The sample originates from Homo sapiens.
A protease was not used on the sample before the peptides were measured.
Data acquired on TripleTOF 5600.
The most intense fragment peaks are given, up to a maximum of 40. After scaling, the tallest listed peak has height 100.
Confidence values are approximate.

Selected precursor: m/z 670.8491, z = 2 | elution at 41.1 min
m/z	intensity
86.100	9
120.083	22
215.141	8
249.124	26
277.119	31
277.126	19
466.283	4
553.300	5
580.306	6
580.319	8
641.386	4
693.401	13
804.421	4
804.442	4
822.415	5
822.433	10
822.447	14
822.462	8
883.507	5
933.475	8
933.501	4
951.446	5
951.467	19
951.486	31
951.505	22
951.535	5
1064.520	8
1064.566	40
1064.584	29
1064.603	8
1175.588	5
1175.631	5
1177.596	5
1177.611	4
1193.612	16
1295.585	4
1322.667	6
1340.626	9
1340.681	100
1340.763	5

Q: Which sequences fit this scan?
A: FEIEELNRKY
Conf.: high, 99%
Not ruled out: nothing close

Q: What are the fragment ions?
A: 580.319 y4+, 693.401 y5+, 822.447 y6+, 951.486 y7+, 1064.566 y8+, 1193.612 y9+, 277.119 b2+, 580.306 b9++, 804.442 y6-H2O+, 933.475 y7-H2O+, 249.124 a2+, 1340.681 p+, 120.083 imm. F

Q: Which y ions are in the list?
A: y4, y5, y6, y7, y8 and y9.

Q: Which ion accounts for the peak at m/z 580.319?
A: The ion at m/z 580.319 is y4+, corresponding to the last 4 residues (NRKY), charge 1+.

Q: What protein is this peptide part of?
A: Laminin subunit gamma-1 (LAMC1, P11047), residues 1227 to 1236.